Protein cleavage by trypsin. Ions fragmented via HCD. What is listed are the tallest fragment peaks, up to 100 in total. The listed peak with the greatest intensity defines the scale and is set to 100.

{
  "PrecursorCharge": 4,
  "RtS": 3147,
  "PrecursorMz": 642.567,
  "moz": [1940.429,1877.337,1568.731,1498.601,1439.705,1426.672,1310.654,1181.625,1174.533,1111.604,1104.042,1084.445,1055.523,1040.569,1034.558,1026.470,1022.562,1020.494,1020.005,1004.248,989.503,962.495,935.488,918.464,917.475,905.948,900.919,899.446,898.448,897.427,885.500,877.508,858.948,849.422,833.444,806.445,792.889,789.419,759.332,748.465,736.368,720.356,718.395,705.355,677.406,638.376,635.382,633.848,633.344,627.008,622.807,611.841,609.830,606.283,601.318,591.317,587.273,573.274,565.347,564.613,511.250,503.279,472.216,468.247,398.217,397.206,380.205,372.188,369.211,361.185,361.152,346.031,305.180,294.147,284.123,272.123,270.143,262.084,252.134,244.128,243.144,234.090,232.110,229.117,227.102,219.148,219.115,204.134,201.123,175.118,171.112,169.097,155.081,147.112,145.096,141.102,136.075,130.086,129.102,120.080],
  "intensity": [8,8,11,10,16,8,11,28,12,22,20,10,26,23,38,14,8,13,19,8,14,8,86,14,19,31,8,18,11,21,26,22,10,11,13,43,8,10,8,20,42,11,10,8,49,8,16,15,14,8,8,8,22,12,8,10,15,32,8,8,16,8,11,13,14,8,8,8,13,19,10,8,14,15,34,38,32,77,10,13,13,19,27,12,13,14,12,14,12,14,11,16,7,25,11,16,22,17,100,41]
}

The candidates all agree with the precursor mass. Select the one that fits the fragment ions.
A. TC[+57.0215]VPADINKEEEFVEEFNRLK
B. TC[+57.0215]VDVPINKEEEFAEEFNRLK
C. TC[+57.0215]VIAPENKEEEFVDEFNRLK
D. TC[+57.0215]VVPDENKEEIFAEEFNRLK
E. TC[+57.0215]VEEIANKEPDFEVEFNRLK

A, that is, TC[+57.0215]VPADINKEEEFVEEFNRLK. Matched b and y ion counts: 19 for A, 10 for B, 7 for C, 10 for D and 12 for E.

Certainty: 0.99
Peaks accounted for: [(147.112, "y1"), (677.406, "y5"), (806.445, "y6"), (935.488, "y7"), (468.247, "y7++"), (1034.558, "y8"), (1181.625, "y9"), (591.317, "y9++"), (1310.654, "y10"), (1439.705, "y11"), (720.356, "y11++"), (905.948, "y14++"), (962.495, "y15++"), (1020.005, "y16++"), (1055.523, "y17++"), (1104.042, "y18++"), (736.368, "y18+++"), (262.084, "b2"), (361.152, "b3"), (129.102, "y1-H2O"), (130.086, "y1-NH3"), (789.419, "y6-NH3"), (917.475, "y7-H2O"), (918.464, "y7-NH3"), (897.427, "y14-NH3++"), (234.090, "a2"), (284.123, "int. PAD"), (372.188, "int. NKE"), (397.206, "int. PADI"), (511.250, "int. PADIN"), (120.080, "F immonium")]